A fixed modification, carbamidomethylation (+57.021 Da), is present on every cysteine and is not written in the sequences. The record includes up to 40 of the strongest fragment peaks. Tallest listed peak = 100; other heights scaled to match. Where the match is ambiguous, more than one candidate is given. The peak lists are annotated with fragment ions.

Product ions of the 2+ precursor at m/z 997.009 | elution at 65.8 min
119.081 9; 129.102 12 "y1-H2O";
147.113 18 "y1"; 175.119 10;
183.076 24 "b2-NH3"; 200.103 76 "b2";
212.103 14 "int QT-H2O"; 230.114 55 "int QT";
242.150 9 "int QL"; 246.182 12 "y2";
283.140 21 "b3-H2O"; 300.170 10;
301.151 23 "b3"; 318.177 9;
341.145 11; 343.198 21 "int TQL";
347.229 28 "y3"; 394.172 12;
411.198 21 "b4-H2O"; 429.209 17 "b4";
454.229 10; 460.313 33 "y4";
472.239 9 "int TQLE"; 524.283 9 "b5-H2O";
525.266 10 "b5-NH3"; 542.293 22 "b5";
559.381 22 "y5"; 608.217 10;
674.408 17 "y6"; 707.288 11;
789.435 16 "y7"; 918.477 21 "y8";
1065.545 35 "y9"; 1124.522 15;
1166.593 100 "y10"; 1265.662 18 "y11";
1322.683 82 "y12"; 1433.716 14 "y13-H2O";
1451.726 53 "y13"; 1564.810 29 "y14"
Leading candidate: AQTQLEGVTFEDDVLTVK, probability 99%
PTMs: none
Elemental formula: C87H141N21O32
Share of listed intensity explained: 89%
Observed mass: 1992.003 Da
Cleavage: one end was not made by the enzyme
Order not fixed by the main ion series: A1-Q2

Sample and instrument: The peptides result from digestion with trypsin. MS2 spectra: HCD, acquired on Orbitrap Exploris 480.